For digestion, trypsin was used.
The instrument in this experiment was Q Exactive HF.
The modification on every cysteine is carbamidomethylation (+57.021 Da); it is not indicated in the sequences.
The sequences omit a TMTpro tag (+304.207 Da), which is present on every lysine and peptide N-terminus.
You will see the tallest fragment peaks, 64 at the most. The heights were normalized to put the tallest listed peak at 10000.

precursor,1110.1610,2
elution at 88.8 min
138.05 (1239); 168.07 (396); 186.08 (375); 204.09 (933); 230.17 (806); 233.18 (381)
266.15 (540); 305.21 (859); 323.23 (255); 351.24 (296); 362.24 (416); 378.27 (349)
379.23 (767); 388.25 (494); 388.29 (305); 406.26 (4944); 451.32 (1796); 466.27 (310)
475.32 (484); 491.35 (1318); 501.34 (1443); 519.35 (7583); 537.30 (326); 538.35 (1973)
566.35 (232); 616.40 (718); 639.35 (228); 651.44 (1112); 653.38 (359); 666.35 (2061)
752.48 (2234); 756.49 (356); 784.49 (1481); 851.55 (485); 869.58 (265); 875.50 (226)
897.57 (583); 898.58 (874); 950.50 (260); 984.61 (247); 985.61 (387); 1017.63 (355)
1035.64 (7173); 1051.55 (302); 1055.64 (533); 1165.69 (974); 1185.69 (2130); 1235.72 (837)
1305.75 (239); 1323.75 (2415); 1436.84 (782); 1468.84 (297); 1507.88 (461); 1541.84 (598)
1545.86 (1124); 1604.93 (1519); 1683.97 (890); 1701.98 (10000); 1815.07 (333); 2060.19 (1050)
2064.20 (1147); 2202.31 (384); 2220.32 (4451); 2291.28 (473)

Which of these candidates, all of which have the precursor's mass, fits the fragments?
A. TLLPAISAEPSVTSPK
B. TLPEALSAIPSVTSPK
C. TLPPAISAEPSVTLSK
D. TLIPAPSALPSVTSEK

The answer is C.

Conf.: very high
Fragment assignments:
266.15 → internal-PPA
305.21 → intact tag
378.27 → a1
379.23 → internal-LPPA
406.26 → b1
451.32 → y1
466.27 → internal-PPAIS
491.35 → a2
501.34 → b2-H2O
519.35 → b2
537.30 → internal-PPAISA
538.35 → y2
616.40 → b3
651.44 → y3
752.48 → y4
756.49 → a5
784.49 → b5
851.55 → y5
869.58 → a6
897.57 → b6
984.61 → b7
1017.63 → y7-H2O
1035.64 → y7
1055.64 → b8
1235.72 → y9